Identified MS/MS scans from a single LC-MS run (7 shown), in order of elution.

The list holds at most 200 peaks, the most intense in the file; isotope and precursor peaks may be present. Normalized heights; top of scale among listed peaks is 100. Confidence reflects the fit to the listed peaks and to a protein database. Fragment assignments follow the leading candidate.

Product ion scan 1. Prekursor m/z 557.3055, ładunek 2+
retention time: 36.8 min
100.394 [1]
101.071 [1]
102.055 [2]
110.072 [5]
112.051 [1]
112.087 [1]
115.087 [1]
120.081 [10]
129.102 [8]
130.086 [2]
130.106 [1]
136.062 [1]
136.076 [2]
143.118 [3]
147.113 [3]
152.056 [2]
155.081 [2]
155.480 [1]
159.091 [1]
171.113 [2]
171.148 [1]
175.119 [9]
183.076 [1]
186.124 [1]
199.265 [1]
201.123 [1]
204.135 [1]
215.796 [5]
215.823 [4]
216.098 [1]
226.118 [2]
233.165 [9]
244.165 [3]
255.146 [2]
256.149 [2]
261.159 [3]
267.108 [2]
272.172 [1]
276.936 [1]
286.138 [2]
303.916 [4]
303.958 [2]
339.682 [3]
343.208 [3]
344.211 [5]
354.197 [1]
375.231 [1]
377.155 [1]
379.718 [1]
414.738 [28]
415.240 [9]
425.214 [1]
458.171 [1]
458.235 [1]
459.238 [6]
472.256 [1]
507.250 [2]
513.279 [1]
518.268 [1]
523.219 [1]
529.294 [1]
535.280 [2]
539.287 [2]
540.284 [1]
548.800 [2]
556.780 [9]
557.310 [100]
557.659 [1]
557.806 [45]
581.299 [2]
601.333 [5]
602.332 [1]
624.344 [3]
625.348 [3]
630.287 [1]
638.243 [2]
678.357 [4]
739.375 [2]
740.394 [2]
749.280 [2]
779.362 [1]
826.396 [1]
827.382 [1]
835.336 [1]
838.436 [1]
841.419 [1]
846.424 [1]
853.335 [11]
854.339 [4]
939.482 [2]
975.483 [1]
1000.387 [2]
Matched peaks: y1 = 175.12, y3 = 375.23, y5 = 601.33, y7²⁺ = 414.74, y8²⁺ = 472.26, b2 = 171.11, b3 = 286.14, b5 = 513.28, b7 = 739.38, b8 = 838.44, b9 = 939.48, y6-NH3 = 740.39, a2 = 143.12, precursor-NH3²⁺ = 548.80, imm(E) = 102.06, imm(R-NH3) = 112.09, y7²⁺ iso1 = 415.24, y5 iso1 = 602.33
Best hit: GLDARPEVTR (confidence 99%)

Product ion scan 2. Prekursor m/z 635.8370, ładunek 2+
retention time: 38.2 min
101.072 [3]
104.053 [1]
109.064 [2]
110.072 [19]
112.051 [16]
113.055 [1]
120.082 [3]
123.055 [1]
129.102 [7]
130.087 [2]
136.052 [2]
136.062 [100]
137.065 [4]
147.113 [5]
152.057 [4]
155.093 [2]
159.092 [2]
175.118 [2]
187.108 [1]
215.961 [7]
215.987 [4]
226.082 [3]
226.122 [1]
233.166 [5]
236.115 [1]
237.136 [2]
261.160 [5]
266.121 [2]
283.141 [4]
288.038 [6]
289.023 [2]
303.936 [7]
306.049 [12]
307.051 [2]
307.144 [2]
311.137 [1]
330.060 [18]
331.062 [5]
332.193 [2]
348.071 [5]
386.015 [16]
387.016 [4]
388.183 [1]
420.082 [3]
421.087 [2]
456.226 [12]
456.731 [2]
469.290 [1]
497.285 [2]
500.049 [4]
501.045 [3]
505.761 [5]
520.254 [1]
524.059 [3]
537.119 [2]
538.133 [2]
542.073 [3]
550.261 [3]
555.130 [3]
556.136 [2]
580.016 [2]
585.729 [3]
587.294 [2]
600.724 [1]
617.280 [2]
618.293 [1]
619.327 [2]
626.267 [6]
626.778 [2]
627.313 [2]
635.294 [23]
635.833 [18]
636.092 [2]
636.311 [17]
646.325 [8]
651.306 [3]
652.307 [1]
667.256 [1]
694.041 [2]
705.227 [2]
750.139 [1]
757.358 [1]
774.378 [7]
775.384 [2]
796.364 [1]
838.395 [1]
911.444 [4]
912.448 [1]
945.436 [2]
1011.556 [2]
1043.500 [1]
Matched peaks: y1 = 175.12, y6 = 646.33, y7 = 774.38, y8 = 911.44, y8²⁺ = 456.23, y9²⁺ = 505.76, b2 = 261.16, b4 = 497.29, y7-NH3 = 757.36, a2 = 233.17, a4 = 469.29, precursor-NH3²⁺ = 627.31, precursor²⁺ = 635.83, imm(Q) = 101.07, imm(H) = 110.07, imm(F) = 120.08, y8²⁺ iso1 = 456.73, y7 iso1 = 775.38, y8 iso1 = 912.45
Best hit: FLVHQGSVNNR (confidence 99%)

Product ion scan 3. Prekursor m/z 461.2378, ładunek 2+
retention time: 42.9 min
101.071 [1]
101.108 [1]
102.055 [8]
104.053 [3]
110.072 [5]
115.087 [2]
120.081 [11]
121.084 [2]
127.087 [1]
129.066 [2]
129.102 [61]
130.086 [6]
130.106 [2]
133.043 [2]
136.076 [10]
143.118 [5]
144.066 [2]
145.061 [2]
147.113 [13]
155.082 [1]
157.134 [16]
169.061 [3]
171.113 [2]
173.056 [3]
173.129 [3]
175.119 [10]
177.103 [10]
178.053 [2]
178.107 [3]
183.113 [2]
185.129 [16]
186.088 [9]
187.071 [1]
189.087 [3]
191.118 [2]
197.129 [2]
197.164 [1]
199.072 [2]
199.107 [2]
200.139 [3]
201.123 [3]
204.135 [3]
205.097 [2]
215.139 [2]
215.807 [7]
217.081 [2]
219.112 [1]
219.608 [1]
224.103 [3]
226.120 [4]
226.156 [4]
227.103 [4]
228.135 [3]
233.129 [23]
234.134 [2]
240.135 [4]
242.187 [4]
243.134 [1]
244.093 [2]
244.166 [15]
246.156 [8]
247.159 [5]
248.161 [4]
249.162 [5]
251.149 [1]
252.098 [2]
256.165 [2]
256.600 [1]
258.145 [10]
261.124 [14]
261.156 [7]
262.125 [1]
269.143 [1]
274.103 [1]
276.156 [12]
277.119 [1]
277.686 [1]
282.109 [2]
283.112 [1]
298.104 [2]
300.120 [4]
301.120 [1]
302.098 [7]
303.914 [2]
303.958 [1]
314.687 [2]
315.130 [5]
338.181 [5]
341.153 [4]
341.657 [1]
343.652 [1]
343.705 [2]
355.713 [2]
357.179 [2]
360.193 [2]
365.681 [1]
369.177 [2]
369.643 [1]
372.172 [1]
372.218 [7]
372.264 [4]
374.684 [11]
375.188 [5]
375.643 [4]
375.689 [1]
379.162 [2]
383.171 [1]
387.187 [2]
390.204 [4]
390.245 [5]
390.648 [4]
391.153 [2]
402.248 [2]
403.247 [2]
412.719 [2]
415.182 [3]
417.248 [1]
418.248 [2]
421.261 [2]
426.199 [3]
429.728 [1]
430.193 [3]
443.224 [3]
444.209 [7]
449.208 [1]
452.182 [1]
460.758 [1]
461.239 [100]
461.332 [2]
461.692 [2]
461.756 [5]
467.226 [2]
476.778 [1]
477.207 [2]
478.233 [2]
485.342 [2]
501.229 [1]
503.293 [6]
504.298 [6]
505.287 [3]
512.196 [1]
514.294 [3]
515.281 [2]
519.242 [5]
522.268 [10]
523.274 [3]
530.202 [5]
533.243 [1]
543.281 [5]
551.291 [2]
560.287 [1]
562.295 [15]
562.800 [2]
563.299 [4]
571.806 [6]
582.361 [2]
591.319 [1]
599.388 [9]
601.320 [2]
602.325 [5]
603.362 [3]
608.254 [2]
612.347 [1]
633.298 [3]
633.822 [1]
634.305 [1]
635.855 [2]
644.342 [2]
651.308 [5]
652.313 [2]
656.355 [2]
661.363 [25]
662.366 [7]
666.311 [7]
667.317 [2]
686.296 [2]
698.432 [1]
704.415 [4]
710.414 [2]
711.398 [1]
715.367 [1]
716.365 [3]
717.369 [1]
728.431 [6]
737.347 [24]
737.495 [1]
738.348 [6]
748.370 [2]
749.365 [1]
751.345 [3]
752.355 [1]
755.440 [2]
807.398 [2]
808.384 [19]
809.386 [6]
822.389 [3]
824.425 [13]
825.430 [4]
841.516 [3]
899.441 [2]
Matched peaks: y1 = 147.11, y2 = 204.14, y3 = 261.16, y5 = 519.24, y6 = 666.31, y7 = 737.35, y7²⁺ = 369.18, y8 = 808.38, b2 = 185.13, b3 = 256.17, y1-H2O = 129.10, y1-NH3 = 130.09, y5-H2O = 501.23, a2 = 157.13, precursor²⁺ = 461.24, internal EGG = 244.09, imm(K) = 101.11, imm(E) = 102.06, imm(F) = 120.08, imm(F) iso1 = 121.08, y1-H2O iso1 = 130.11, y6 iso1 = 667.32, y7 iso1 = 738.35, y8 iso1 = 809.39
Best hit: IAAFEEGGK (confidence 99%)
Apparently also in the isolation window: VAC[+57.0215]IAMEK/2 at m/z 461.23, with b2 = 171.11, y2 = 276.16, y4 = 478.23, y5 = 591.32, y6 = 751.35, y7 = 822.39

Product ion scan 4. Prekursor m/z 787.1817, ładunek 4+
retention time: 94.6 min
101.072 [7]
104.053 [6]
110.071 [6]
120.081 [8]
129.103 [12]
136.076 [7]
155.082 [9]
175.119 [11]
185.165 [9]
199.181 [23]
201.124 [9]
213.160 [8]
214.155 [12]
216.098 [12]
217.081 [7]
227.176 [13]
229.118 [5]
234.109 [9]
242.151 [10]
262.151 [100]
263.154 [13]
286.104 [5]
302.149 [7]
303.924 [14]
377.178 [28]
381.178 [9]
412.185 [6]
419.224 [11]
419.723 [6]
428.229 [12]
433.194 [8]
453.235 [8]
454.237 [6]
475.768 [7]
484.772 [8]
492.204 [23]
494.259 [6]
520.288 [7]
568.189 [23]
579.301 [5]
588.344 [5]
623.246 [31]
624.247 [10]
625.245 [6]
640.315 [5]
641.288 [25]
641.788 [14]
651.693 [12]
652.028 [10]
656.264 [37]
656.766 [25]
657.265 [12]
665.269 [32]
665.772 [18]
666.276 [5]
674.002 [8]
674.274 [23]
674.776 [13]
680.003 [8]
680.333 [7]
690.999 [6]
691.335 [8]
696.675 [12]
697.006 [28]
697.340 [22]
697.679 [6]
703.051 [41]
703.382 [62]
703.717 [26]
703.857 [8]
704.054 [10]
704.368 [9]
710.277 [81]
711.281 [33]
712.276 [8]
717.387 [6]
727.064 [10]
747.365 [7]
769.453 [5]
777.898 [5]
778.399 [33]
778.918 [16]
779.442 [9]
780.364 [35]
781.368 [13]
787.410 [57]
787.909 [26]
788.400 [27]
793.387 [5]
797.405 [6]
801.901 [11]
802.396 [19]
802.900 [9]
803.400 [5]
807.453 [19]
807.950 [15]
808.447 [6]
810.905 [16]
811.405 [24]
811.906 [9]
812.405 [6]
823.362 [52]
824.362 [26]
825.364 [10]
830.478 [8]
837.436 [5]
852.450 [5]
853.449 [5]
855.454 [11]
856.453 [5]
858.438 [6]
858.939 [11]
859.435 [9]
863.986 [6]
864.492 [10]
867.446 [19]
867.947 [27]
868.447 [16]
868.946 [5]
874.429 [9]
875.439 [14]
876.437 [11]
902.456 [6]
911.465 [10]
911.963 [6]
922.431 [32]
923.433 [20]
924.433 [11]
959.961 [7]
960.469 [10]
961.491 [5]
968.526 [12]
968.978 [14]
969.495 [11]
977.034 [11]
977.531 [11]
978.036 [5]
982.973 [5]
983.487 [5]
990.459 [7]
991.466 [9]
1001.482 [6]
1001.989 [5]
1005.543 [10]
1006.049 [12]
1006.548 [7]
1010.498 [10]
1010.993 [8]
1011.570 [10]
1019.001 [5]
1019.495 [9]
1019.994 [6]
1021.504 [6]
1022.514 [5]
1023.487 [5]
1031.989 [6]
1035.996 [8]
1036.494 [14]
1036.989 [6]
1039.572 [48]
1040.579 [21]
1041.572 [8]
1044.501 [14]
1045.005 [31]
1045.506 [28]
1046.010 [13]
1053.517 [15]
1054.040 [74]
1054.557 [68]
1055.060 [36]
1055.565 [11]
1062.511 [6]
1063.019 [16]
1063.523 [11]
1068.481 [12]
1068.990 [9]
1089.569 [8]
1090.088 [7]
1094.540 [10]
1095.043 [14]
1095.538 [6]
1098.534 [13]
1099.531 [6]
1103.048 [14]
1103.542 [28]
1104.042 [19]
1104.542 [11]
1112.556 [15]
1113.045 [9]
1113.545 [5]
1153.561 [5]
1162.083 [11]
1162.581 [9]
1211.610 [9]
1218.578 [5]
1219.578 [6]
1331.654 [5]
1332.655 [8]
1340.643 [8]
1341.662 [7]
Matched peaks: y1 = 175.12, y5 = 588.34, y6 = 717.39, y7 = 830.48, y15²⁺ = 807.45, y16²⁺ = 863.99, y18²⁺ = 977.03, y18³⁺ = 651.69, y19²⁺ = 1005.54, y20³⁺ = 703.05, b7 = 855.45, b7²⁺ = 428.23, b8 = 968.53, b8²⁺ = 484.77, b9 = 1039.57, b9²⁺ = 520.29, b2-NH3²⁺ = 120.08, b7-H2O = 837.44, b7-H2O²⁺ = 419.22, b8-H2O²⁺ = 475.77, imm(Q) = 101.07, b7-H2O²⁺ iso1 = 419.72, y18³⁺ iso1 = 652.03, y20³⁺ iso1 = 703.38, y20³⁺ iso2 = 703.72, y20³⁺ iso3 = 704.05, y15²⁺ iso1 = 807.95, y15²⁺ iso2 = 808.45, b7 iso1 = 856.45, y16²⁺ iso1 = 864.49, y18²⁺ iso1 = 977.53, y18²⁺ iso2 = 978.04, y19²⁺ iso1 = 1006.05, y19²⁺ iso2 = 1006.55, b9 iso1 = 1040.58
Best hit: VRLPC[+57.0215]QTLAPGPELGPSTAELKLEALTQR (confidence 90%)

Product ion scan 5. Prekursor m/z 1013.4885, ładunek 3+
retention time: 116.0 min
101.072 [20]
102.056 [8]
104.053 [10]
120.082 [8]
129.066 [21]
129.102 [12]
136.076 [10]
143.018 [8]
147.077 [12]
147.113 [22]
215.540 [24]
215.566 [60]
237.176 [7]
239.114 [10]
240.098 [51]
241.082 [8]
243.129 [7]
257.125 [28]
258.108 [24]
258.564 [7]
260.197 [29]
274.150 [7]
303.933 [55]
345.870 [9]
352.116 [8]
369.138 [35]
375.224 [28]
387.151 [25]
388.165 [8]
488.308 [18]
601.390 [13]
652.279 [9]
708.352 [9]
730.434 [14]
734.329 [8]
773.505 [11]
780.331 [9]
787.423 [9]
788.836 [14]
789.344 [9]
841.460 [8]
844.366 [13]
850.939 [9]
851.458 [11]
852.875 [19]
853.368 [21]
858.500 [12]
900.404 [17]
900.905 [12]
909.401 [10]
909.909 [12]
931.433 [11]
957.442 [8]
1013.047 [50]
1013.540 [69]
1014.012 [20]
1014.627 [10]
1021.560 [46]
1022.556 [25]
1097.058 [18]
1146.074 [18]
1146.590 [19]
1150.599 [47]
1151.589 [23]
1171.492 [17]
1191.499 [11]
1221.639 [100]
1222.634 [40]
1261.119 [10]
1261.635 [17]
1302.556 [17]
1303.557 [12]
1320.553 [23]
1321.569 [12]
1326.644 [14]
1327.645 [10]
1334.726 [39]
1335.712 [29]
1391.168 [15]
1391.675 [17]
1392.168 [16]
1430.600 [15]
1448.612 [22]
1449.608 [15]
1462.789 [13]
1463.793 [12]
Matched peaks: y1 = 147.11, y2 = 260.20, y3 = 375.22, y4 = 488.31, y5 = 601.39, y6 = 730.43, y7 = 858.50, y8 = 1021.56, y9 = 1150.60, y10 = 1221.64, y11 = 1334.73, y12 = 1462.79, y19²⁺ = 1146.07, y21²⁺ = 1261.12, y22²⁺ = 1326.64, y23²⁺ = 1391.17, b2 = 258.11, b3 = 387.15, b11 = 1320.55, b12 = 1448.61, b13²⁺ = 788.84, b14²⁺ = 852.88, b15²⁺ = 909.40, y1-H2O = 129.10, y7-NH3 = 841.46, y13-NH3²⁺ = 787.42, y14-H2O²⁺ = 850.94, b2-H2O = 240.10, b2-NH3 = 241.08, b3-H2O = 369.14, b10-H2O = 1171.49, b11-H2O = 1302.56, b11-NH3²⁺ = 652.28, b12-H2O = 1430.60, b13-NH3²⁺ = 780.33, b14-NH3²⁺ = 844.37, b15-H2O²⁺ = 900.40, a1 = 102.06, internal QQ = 257.13, internal MQQ = 388.17, imm(Q) = 101.07, imm(M) = 104.05, imm(Y) = 136.08, b13²⁺ iso1 = 789.34, b15-H2O²⁺ iso1 = 900.91, b15²⁺ iso1 = 909.91, y8 iso1 = 1022.56, y10 iso1 = 1222.63, b11-H2O iso1 = 1303.56, y23²⁺ iso1 = 1391.68, y23²⁺ iso2 = 1392.17, b12 iso1 = 1449.61, y12 iso1 = 1463.79
Best hit: EQEMTEVRDAMQQQLAEYQELLDIK (confidence 99%)

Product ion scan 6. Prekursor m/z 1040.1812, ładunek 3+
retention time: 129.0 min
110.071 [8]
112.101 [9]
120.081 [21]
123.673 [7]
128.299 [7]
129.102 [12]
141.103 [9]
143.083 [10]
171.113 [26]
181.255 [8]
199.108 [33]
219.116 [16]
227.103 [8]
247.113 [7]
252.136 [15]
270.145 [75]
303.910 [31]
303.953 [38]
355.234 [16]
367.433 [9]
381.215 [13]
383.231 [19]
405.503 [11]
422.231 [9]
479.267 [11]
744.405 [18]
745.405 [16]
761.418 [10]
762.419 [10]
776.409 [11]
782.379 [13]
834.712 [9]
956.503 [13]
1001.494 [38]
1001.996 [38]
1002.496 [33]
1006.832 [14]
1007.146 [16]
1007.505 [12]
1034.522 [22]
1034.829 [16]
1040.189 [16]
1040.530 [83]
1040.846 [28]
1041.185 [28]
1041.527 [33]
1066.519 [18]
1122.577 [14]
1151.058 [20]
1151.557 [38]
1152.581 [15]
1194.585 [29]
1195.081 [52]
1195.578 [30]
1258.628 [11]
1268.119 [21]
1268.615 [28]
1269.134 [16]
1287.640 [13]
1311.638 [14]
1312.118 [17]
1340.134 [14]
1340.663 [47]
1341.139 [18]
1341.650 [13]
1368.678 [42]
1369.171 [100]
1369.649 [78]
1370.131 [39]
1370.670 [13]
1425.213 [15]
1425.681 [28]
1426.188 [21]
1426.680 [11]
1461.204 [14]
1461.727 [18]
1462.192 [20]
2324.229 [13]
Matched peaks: y5 = 761.42, y5²⁺ = 381.22, y16²⁺ = 1001.49, y18²⁺ = 1122.58, y19²⁺ = 1151.06, y20²⁺ = 1194.59, y21²⁺ = 1268.12, y22²⁺ = 1311.64, y23²⁺ = 1340.13, y24²⁺ = 1368.68, y25²⁺ = 1425.21, b2 = 199.11, b3 = 270.15, b4 = 383.23, y5-NH3 = 744.41, b3-H2O = 252.14, b6-H2O = 479.27, b26-H2O²⁺ = 1370.67, a2 = 171.11, a4 = 355.23, precursor-NH3³⁺ = 1034.52, imm(F) = 120.08, y5-NH3 iso1 = 745.41, y5 iso1 = 762.42, y16²⁺ iso1 = 1002.00, y16²⁺ iso2 = 1002.50, y19²⁺ iso1 = 1151.56, y20²⁺ iso1 = 1195.08, y20²⁺ iso2 = 1195.58, y21²⁺ iso1 = 1268.62, y24²⁺ iso1 = 1369.17
Best hit: TPALGGSFSGLEPMGLLWAMEPDRPFWR (confidence 90%)

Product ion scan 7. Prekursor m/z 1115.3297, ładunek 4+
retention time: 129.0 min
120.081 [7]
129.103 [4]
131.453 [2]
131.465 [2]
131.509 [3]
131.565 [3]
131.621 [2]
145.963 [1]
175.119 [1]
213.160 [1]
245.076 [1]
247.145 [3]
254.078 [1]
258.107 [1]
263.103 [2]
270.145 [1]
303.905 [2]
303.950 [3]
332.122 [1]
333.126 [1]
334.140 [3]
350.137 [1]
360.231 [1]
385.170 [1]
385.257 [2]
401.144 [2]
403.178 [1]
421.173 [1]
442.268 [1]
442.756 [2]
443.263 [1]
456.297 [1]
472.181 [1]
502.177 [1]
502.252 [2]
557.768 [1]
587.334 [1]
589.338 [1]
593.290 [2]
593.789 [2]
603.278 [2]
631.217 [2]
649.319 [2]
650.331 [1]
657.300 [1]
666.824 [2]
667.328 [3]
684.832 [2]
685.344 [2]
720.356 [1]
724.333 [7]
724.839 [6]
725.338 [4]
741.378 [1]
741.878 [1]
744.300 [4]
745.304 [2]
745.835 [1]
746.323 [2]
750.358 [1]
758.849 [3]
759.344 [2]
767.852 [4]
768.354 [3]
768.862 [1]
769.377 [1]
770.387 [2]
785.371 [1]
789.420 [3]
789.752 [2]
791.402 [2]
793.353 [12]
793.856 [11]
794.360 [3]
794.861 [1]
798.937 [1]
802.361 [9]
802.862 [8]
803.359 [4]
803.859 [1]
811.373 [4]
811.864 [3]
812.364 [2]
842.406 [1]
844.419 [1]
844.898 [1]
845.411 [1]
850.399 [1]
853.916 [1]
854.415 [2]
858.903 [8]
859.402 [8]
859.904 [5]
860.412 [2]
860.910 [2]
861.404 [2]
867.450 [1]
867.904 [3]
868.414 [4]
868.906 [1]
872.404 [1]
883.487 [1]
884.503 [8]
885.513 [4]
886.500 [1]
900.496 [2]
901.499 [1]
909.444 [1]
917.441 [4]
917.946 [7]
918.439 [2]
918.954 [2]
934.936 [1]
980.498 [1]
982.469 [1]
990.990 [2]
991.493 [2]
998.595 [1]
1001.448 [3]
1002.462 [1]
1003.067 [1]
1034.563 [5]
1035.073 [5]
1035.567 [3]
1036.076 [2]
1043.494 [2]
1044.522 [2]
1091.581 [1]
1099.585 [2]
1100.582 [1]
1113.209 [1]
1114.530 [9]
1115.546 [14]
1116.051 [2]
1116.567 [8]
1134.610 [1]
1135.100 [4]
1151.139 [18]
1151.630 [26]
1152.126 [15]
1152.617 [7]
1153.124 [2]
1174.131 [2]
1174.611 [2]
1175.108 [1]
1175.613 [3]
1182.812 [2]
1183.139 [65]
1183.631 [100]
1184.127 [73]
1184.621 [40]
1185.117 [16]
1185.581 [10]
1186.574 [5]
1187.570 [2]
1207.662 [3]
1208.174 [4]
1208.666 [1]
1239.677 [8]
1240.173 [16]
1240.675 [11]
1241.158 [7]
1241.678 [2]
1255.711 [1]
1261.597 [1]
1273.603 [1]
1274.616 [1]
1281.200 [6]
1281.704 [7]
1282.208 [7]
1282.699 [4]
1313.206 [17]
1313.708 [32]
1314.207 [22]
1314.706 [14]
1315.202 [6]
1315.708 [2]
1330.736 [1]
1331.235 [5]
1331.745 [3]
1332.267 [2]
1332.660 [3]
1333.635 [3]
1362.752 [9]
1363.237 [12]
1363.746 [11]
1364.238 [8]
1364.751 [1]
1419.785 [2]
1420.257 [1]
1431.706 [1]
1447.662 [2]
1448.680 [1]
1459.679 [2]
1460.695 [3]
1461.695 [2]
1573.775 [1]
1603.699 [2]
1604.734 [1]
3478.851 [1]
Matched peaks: y1 = 175.12, y3 = 385.26, y4 = 456.30, y5 = 587.33, y8 = 884.50, y8²⁺ = 442.76, y14²⁺ = 798.94, y18²⁺ = 1034.56, y20²⁺ = 1134.61, y21²⁺ = 1183.14, y22²⁺ = 1239.68, y23²⁺ = 1313.21, y24²⁺ = 1362.75, b3 = 258.11, b5 = 502.18, b6 = 631.22, b7 = 744.30, b8 = 872.40, b9 = 1001.45, b10²⁺ = 557.77, b11 = 1185.58, b11²⁺ = 593.29, b12 = 1332.66, b12²⁺ = 666.82, b13 = 1447.66, b13²⁺ = 724.33, b14²⁺ = 767.85, b15²⁺ = 811.37, b16²⁺ = 867.90, b17²⁺ = 917.44, b18²⁺ = 990.99, b26²⁺ = 1431.71, y12-NH3²⁺ = 685.34, y21-CH4SO²⁺ = 1151.14, y21-H2O²⁺ = 1174.13, y21-NH3²⁺ = 1174.61, b14-H2O²⁺ = 758.85, b15-H2O = 1603.70, b15-NH3 = 1604.73, b15-H2O²⁺ = 802.36, b16-H2O²⁺ = 858.90, b18-NH3²⁺ = 982.47, internal LV = 213.16, internal DE = 245.08, internal VF = 247.15, internal FD = 263.10, internal AFD = 334.14, internal FDS = 350.14, internal LVF = 360.23, internal AFDS = 421.17, internal KEIA = 442.27, imm(F) = 120.08, b11²⁺ iso1 = 593.79, b12²⁺ iso1 = 667.33, b13²⁺ iso1 = 724.84, b13²⁺ iso2 = 725.34, b7 iso1 = 745.30, b14-H2O²⁺ iso1 = 759.34, b14²⁺ iso1 = 768.35, b14²⁺ iso2 = 768.86, b15-H2O²⁺ iso1 = 802.86, b15-H2O²⁺ iso2 = 803.36, b15-H2O²⁺ iso3 = 803.86, b16-H2O²⁺ iso1 = 859.40, b16-H2O²⁺ iso2 = 859.90, b16-H2O²⁺ iso3 = 860.41, y8 iso1 = 885.51, b17²⁺ iso1 = 917.95, b18²⁺ iso1 = 991.49, y18²⁺ iso1 = 1035.07, y18²⁺ iso2 = 1035.57, y18²⁺ iso3 = 1036.08, y21-NH3²⁺ iso1 = 1175.11, y21-NH3²⁺ iso2 = 1175.61, y21²⁺ iso1 = 1183.63, y21²⁺ iso2 = 1184.13, y21²⁺ iso3 = 1184.62, b11 iso1 = 1186.57, b11 iso2 = 1187.57, y22²⁺ iso1 = 1240.17, y22²⁺ iso2 = 1240.68, y23²⁺ iso1 = 1313.71, y23²⁺ iso2 = 1314.21, y23²⁺ iso3 = 1314.71
Best hit: AADEDELKEIAFDSSLVFIPAEFRPAPLQNM[+15.9949]LPSLMAPLR (confidence 90%)

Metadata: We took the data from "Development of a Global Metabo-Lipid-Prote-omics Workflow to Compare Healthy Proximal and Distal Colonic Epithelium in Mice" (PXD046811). The sample is from Mus musculus. Sample details: genotype: wild type; health: healthy. Proteins were proteolysed with trypsin. Spectra were recorded on Q Exactive HF-X using HCD fragmentation.